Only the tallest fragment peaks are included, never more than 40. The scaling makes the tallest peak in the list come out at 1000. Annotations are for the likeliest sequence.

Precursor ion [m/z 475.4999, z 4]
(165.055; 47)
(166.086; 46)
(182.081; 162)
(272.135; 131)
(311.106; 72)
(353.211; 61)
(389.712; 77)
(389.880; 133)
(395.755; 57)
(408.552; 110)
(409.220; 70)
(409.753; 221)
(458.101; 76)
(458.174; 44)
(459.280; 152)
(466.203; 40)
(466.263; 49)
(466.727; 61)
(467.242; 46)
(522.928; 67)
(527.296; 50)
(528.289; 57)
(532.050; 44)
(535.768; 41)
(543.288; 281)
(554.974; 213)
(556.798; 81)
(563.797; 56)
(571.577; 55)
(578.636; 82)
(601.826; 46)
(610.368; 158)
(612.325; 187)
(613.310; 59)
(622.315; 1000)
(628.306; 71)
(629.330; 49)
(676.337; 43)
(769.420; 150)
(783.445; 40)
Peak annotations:
166.086	y1 +F
563.797	y10(2+)
612.325	y11(2+) +P
408.552	y11(3+)
543.288	y14(3+) +FKE
272.135	b2 +RD
676.337	b5 +FKE
535.768	b9(2+)
578.636	b15(3+)
527.296	y4-17
Top hit: RDFKEPPEAVADKIHF - 0.90
Chemical formula: C87H131N23O25
Calculated monoisotopic mass: 1897.9686 Da
Error: +1.0 ppm
From protein: CCR4-NOT transcription complex subunit 1 (CHLRE_14g632950v5, A0A2K3CYY3)
Residues: 818-833
Taxon: Chlamydomonas reinhardtii
Observed mass: 1897.970 Da

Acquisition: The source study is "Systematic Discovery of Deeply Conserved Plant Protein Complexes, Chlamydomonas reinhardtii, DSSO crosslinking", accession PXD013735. Organism(s): Chlamydomonas reinhardtii. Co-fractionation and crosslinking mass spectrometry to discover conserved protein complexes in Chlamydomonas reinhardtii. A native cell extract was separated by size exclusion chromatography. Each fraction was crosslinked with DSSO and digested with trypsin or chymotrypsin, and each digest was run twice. Experimental condition: run type: fraction series; strain: UTEX 90; material: whole-cell native extract; treatment: DSSO crosslinking (0.5 mM, 1 hour); extract: size exclusion chromatography fraction of native extract; fraction: SEC fraction 15. Protein cleavage by chymotrypsin. MS/MS on Orbitrap Fusion Lumos, fragmentation by CID.